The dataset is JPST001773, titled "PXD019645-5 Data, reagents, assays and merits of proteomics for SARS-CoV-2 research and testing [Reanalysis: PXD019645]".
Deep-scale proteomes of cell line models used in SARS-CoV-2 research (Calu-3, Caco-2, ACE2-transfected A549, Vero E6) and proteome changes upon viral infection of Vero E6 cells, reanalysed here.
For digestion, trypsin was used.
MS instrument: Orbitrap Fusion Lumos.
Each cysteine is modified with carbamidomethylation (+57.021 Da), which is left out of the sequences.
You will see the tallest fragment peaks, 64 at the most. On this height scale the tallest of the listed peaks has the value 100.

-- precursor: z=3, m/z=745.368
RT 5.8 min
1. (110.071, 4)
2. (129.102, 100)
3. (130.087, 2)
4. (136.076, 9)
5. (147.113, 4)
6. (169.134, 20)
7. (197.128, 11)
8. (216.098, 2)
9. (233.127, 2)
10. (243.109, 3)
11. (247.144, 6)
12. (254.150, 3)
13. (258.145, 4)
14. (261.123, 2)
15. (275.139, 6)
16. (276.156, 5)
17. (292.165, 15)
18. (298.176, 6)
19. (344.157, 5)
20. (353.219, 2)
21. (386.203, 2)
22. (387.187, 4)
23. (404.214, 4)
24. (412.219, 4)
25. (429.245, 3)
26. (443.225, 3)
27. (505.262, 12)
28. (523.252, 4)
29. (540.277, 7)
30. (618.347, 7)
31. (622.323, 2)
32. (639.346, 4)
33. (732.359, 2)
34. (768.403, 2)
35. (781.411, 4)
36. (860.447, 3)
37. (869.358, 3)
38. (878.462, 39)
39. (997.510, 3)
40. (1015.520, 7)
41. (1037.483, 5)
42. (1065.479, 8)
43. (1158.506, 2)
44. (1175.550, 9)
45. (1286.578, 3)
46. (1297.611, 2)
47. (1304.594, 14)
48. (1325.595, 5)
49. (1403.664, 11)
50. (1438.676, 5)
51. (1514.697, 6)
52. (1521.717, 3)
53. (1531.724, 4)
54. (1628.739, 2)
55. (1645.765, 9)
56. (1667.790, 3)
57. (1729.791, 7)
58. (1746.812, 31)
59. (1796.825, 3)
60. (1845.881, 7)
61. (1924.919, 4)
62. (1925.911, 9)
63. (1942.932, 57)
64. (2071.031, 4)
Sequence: YKPVTNQVECHPYLTQEK
Probability: 99%
Close rivals: nothing close
Monoisotopic mass: 2233.0838 Da
Explained intensity: 89%
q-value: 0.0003
Annotated peaks:
* 147.11 = y1
* 276.16 = y2
* 404.21 = y3
* 505.26 = y4
* 618.35 = y5
* 781.41 = y6
* 878.46 = y7
* 1015.52 = y8
* 1175.55 = y9
* 1304.59 = y10
* 1403.66 = y11
* 1531.72 = y12
* 1645.77 = y13
* 1746.81 = y14
* 1845.88 = y15
* 1942.93 = y16
* 2071.03 = y17
* 292.17 = b2
* 129.10 = y1-H2O
* 130.09 = y1-NH3
* 258.15 = y2-H2O
* 386.20 = y3-H2O
* 387.19 = y3-NH3
* 860.45 = y7-H2O
* 997.51 = y8-H2O
* 1286.58 = y10-H2O
* 1514.70 = y12-NH3
* 1628.74 = y13-NH3
* 1729.79 = y14-NH3
* 1924.92 = y16-H2O
* 1925.91 = y16-NH3
* 275.14 = b2-NH3
* 169.13 = int(PV-CO)
* 197.13 = int(PV)
* 216.10 = int(TN)
* 233.13 = int(PY-CO)
* 243.11 = int(NQ)
* 261.12 = int(PY)
* 298.18 = int(PVT)
* 344.16 = int(TNQ)
* 412.22 = int(PVTN)
* 443.23 = int(VTNQ)
* 540.28 = int(PVTNQ)
* 639.35 = int(PVTNQV)
* 732.36 = int(PYLTQE)
* 110.07 = imm H
* 136.08 = imm Y